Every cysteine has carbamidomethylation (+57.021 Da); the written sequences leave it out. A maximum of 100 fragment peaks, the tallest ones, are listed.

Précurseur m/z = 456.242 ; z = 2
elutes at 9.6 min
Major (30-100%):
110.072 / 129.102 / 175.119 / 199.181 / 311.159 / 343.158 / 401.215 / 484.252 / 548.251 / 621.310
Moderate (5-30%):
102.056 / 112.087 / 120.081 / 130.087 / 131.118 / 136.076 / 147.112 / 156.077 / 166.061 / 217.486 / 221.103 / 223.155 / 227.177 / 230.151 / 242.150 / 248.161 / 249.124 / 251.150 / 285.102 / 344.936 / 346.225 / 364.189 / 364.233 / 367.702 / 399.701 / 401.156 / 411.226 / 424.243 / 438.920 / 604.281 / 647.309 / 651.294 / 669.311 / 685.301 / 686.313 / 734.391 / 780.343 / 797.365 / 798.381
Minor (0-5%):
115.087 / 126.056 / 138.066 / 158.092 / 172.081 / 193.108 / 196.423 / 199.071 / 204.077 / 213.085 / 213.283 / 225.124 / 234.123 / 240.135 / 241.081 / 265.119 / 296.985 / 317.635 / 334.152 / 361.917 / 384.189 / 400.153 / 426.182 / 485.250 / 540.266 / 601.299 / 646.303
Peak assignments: 102.056 [imm(E)], 110.072 [imm(H)], 112.087 [imm(R-NH3)], 158.092 [y1-NH3], 175.119 [y1], 199.181 [a2], 223.155 [int(LH-CO)], 227.177 [b2], 251.150 [int(LH)], 285.102 [int(HM[Oxidation])], 311.159 [y5-CH4SO²⁺], 334.152 [y5-H2O²⁺], 343.158 [y5²⁺], 346.225 [b3-H2O], 364.233 [b3], 367.702 [y6-CH4SO²⁺], 384.189 [y3-NH3], 399.701 [y6²⁺], 401.215 [y3], 424.243 [p-CH4SO²⁺], 484.252 [y4-CH4SO], 548.251 [y4], 621.310 [y5-CH4SO], 685.301 [y5], 734.391 [y6-CH4SO]
Best match: ILHM[Oxidation]PER
Probability: 0.98
Mods: oxidation on M4
Molecular formula: C39H66N12O11S
Monoisotopic mass: 910.4695 Da
Share of listed intensity explained: 66%
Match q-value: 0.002
Species: Anncaliia algerae
Stretches of unproven order: P5-E6

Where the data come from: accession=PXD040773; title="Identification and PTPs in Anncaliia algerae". The origin of the sample is Anncaliia algerae. Conditions of this sample: material: purified polar tubes from germinated spores; extract: 2.5% SDS extract. The digestion used trypsin. Acquired on Q Exactive HF with HCD.